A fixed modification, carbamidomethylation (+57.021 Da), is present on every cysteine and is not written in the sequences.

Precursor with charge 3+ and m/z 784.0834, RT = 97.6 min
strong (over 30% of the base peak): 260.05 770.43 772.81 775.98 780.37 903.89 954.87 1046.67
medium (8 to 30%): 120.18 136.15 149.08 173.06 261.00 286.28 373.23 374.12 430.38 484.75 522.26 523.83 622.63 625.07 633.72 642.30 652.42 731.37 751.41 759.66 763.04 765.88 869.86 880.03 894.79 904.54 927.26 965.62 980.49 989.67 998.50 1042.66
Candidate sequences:
1. MQIATPYLMFLGDVPDRLAAK: 90%
Mods: none
Calculated mass: 2349.2225 Da
Mass error: +2.5 ppm
Share of listed intensity explained: 33%
Backbone bonds with an ion: 5 of 20
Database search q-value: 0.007
Neutral mass: 2349.228 Da
Ions assigned: 903.89 y16++, 260.05 b2, 770.43 y7, 642.30 b6, 120.18 imm F, 989.67 y18++, 373.23 b3, 980.49 y18-H2O++, 136.15 imm Y

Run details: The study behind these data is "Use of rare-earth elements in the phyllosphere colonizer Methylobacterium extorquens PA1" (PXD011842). Species of origin: Methylorubrum extorquens PA1. Conditions of this sample: strain: PA1; material: bacterial cells; setting: in planta (Arabidopsis thaliana phyllosphere). Protein digestion was performed with trypsin. Acquisition details: instrument Orbitrap Fusion, fragmentation HCD. Fragment tolerance: 0.5 m/z.